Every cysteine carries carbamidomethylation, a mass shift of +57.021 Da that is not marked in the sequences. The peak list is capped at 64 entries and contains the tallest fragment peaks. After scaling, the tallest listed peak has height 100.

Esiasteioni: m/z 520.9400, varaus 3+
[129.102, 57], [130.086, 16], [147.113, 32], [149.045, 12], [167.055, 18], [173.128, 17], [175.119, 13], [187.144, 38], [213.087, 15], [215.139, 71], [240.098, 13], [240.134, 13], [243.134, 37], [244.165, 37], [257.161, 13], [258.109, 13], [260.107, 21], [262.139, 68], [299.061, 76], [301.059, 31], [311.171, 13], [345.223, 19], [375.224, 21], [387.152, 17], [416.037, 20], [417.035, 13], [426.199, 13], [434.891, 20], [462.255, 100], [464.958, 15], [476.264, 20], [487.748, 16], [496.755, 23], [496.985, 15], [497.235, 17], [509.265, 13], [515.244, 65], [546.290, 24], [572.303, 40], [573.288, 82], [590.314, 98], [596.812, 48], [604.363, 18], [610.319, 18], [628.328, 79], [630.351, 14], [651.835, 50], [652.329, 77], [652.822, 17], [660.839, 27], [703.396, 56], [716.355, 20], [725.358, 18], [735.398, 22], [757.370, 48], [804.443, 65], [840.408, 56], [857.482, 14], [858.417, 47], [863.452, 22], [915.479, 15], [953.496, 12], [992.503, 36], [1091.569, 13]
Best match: KQEELETLQSIN(deam)K
Posterior probability: 0.99
Could also be: -
PTMs: deamidation on N12
Chemical formula: C66H113N17O26
Bonds covered: 10 of 12
Neutral mass: 1559.798 Da
Order not shown by the fragments: K1-Q2
Annotation: 147.113: y1, 262.139: y2, 375.224: y3, 462.255: y4, 590.314: y5, 703.396: y6, 804.443: y7, 257.161: b2, 515.244: b4, 628.328: b5, 757.370: b6, 858.417: b7, 129.102: y1-H2O, 130.086: y1-NH3, 572.303: y5-H2O, 573.288: y5-NH3, 915.479: y8-H2O, 240.134: b2-NH3, 497.235: b4-H2O, 610.319: b5-H2O, 840.408: b7-H2O, 953.496: b8-H2O, 187.144: internal TL-CO, 215.139: internal TL, 240.098: internal QE-H2O, 243.134: internal EL, 258.109: internal QE, 387.152: internal QEE

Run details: This sample is of Homo sapiens origin. Digestion enzyme: trypsin. Fragmented by HCD.